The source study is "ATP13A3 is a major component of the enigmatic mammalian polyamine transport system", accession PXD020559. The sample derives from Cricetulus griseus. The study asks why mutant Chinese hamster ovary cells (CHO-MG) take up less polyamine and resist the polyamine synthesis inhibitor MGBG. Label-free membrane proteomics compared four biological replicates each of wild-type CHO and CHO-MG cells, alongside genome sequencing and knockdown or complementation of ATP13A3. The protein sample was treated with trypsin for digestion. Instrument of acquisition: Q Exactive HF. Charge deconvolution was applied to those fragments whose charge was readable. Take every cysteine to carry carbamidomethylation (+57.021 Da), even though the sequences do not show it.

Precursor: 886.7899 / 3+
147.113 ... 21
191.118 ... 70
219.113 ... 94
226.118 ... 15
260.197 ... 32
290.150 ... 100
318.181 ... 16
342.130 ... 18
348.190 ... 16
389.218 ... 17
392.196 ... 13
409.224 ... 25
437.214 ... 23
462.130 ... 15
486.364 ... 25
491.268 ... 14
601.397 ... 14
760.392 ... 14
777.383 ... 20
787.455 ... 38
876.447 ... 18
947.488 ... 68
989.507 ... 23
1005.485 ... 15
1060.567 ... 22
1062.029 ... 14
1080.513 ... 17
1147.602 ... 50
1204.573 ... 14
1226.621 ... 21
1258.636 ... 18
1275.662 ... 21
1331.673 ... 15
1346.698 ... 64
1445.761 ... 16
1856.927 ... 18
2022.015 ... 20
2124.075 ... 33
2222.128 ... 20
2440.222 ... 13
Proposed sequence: AFAFVTFADDKVAQSLCGEDLIIK
How sure: near certain, 99%
Runners-up: none found
Modifications: only the fixed ones
Chemical formula: C121H188N28O37S
Calculated mass: 2657.3411 Da
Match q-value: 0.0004
Neutral mass: 2657.348 Da
Annotated peaks:
mz,ion
147.11,y1
191.12,a2
219.11,b2
260.20,y2
290.15,b3
318.18,AFV internal
348.19,FVT internal
409.22,a4
437.21,b4
462.13,CGED internal
486.36,y4
601.40,y5
787.46,y7
947.49,y8
1060.57,y9
1062.03,y19^2
1147.60,y10
1258.64,y11-NH3
1275.66,y11
1346.70,y12
1445.76,y13
1856.93,y17-H2O
2022.02,y18
2222.13,y20
2440.22,y22